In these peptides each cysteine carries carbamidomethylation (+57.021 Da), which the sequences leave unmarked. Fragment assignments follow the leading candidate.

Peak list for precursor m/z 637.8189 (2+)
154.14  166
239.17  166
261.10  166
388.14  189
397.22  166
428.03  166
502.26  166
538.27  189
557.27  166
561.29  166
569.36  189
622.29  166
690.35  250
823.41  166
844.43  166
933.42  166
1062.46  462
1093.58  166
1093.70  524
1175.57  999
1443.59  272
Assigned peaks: none made
Best match: not identified
Precursor neutral mass: 1273.623 Da

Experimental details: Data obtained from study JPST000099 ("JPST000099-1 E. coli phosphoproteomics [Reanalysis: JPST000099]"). Sample origin: Escherichia coli. Sample conditions: extract: phosphopeptide enrichment. Proteolytic enzyme: trypsin. The mass spectrometer was TripleTOF 5600.